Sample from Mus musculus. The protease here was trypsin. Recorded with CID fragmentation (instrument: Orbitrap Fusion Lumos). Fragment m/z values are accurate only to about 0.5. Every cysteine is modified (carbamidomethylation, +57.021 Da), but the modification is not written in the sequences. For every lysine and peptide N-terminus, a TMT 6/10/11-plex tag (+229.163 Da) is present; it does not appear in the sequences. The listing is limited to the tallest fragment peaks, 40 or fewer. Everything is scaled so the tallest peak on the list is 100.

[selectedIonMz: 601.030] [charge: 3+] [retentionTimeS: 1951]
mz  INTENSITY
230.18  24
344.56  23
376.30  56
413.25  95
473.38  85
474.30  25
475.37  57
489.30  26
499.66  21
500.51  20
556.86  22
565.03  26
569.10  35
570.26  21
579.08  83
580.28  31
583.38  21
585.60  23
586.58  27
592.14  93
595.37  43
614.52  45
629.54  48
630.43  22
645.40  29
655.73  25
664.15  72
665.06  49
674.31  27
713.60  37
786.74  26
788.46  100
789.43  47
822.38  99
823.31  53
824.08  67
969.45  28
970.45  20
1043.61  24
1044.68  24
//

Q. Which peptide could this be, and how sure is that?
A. TKPNQETAPK - 0.98

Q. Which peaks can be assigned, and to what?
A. 473.38 is y2 | 579.08 is b6²⁺ | 376.30 is y1 | 629.54 is b7²⁺ | 595.37 is prec-H2O³⁺ | 713.60 is b9²⁺ | 645.40 is y4 | 474.30 is y2 13C

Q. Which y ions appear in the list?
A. y1, y2 and y4.

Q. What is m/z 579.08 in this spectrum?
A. At m/z 579.08 the ion is b6²⁺, which denotes the first 6 residues (TKPNQE), charge 2+.

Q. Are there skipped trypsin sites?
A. None.

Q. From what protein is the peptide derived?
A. Mediator of DNA damage checkpoint protein 1 (Mdc1, Q5PSV9), residues 1503 to 1512.